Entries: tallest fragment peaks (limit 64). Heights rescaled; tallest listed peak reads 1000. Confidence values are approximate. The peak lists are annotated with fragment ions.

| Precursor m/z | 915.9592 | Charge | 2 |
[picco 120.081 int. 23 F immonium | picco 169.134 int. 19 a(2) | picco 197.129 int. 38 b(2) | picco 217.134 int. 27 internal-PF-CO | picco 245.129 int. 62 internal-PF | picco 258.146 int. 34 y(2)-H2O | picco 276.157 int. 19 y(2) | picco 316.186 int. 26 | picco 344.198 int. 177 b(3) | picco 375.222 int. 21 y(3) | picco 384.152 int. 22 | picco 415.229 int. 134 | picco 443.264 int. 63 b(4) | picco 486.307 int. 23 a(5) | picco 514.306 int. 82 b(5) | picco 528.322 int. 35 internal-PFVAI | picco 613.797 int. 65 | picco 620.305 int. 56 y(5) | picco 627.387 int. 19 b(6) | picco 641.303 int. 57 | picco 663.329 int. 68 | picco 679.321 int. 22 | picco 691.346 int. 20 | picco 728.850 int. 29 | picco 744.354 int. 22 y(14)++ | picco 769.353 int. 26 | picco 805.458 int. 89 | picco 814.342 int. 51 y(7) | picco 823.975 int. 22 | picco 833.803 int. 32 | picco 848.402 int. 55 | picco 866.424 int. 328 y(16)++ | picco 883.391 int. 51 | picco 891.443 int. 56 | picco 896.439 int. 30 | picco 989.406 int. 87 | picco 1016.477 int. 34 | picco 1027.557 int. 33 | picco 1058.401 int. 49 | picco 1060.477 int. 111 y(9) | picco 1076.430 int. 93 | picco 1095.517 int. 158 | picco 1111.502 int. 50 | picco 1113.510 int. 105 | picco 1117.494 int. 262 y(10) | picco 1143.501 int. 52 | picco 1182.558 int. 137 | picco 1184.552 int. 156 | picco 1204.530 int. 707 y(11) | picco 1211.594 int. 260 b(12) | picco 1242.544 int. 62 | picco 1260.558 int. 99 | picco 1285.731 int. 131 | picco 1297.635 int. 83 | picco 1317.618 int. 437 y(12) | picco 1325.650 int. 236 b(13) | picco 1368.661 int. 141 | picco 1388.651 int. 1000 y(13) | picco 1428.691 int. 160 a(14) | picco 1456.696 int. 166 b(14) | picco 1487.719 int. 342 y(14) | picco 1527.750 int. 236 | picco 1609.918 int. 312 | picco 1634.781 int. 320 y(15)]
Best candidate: VPFVAISGFVGDNMVEK, carrying a sodium ion in place of a proton (+21.982 Da) at an undetermined site
Conf.: good, 90%
Protein match: Elongation factor 1-alpha (BN1205_013060, A0A0F7US18)
Taxon: Toxoplasma gondii
Neutral mass: 1829.904 Da

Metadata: Organisms in this study: Homo sapiens and Toxoplasma gondii RH. Conditions of this sample: strain: RH AP2XII-1 mAID / AP2XI-2 mAID; material: infected human foreskin fibroblast cells; genotype: AP2XII-1 and AP2XI-2 conditional double knockdown (auxin-inducible degron); treatment: indole-3-acetic acid (AP2 depletion); time: 48 h; medium: DMEM with 10% fetal bovine serum. The digesting enzyme was trypsin. The instrument in this experiment was Q Exactive HF.